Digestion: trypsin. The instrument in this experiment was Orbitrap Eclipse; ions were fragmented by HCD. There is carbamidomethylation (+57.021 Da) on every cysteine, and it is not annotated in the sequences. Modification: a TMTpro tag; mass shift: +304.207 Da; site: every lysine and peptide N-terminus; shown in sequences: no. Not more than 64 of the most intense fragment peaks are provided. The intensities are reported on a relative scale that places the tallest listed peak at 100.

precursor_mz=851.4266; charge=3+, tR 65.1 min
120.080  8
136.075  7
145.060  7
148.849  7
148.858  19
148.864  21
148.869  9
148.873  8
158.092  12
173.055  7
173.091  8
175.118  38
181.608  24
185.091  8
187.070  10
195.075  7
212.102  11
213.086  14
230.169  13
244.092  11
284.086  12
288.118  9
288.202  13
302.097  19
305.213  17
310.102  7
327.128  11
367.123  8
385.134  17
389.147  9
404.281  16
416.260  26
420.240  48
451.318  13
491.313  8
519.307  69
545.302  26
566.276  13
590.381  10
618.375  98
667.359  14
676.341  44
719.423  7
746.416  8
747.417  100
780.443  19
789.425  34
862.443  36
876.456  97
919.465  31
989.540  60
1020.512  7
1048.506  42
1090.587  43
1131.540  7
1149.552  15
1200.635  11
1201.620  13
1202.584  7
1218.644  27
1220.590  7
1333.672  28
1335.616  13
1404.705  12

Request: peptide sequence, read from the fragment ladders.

Precursor m/z 851.4266, charge 3+, neutral mass 2551.258 Da.

y ladder from the C-terminus, baseline water + proton = 19.018:
y1 175.118: +156.100 = R
y2 288.202: +113.084 = L/I
y3 416.260: +128.058 = Q
y4 545.302: +129.042 = E
y5 676.341: +131.039 = M
y6 789.425: +113.084 = L/I
y7 876.456: +87.031 = S
y8 989.540: +113.084 = L/I
y9 1090.587: +101.047 = T
y10 1218.644: +128.057 = Q
y11 1333.672: +115.028 = D
y12 1404.705: +71.033 = A
Last y ion to whole peptide (MH+): 1147.56 = a stretch of undetermined residues

b series | from N-terminus | start H+ (1.007):
b1 420.240: +419.233 = D with the terminal +304.21
b2 519.307: +99.067 = V
b3 618.375: +99.068 = V
b4 747.417: +129.042 = E

Across the two ladders, b 747.417 to the complement of y 1404.705: 401.15 = a stretch of undetermined residues

That gives DVVE[401.15 Da]ADQTLSLMEQLR; these steps do not settle the rest. L = Leu or Ile.

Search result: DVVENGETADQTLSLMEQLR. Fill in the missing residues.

NGET accounts for the 401.15 gap (calc. 401.155).
Total: 2551.276 Da calculated, 2551.258 Da from the precursor.

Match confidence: firm, 99%
Labelled peaks: y1-NH3 (158.092), internal TA (173.091), y1 (175.118), internal GE (187.070), internal EN (244.092), internal GET (288.118), y2 (288.202), tag ion (305.213), internal MEQ (389.147), y3 (416.260), b1 (420.240), a2 (491.313), b2 (519.307), y4 (545.302), a3 (590.381), b3 (618.375), y5 (676.341), a4 (719.423), b4 (747.417), y6 (789.425), y7 (876.456), y8 (989.540), y9 (1090.587), b8-NH3 (1131.540), y10-H2O (1200.635), b9-NH3 (1202.584), y10 (1218.644), y11 (1333.672), y12 (1404.705)